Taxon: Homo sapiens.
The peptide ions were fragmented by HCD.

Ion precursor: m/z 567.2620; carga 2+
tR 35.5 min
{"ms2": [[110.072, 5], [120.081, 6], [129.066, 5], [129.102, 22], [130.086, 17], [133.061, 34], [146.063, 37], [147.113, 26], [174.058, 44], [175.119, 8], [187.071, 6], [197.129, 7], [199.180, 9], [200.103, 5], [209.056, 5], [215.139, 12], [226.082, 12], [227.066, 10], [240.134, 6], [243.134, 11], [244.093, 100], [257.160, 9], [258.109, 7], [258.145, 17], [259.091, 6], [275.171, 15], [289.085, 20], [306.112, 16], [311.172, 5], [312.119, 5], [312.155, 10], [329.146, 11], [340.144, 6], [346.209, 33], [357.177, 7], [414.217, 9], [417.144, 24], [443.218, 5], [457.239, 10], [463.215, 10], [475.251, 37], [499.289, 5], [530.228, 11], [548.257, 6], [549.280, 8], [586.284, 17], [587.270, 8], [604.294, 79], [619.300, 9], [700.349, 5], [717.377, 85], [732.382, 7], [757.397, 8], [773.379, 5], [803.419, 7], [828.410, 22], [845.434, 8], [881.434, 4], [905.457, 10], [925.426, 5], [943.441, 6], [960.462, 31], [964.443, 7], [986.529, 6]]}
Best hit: [Acetyl]-MDQLEEAQK
Chance of being right: 0.99
Molecular formula: C46H76N12O19S
Calculated mass: 1132.5070 Da
Precursor mass error: +2.1 ppm
Bonds covered: 8 of 8
Taxon: Homo sapiens
Observed mass: 1132.509 Da
Residues whose order the peaks leave open: none
Labelled peaks: {"129.102": "y1-H2O", "130.086": "y1-NH3", "146.063": "a1", "147.113": "y1", "174.058": "b1", "200.103": "internal-AQ", "215.139": "internal-LE-CO", "243.134": "internal-LE", "244.093": "internal-DQ", "257.160": "y2-H2O", "258.145": "y2-NH3", "259.091": "internal-EE", "275.171": "y2", "289.085": "b2", "329.146": "internal-EAQ", "346.209": "y3", "357.177": "internal-DQL", "414.217": "y7-H2O^2+", "417.144": "b3", "457.239": "y4-H2O", "475.251": "y4", "530.228": "b4", "586.284": "y5-H2O", "587.270": "y5-NH3", "604.294": "y5", "700.349": "y6-NH3", "717.377": "y6", "828.410": "y7-NH3", "845.434": "y7", "943.441": "y8-NH3", "960.462": "y8"}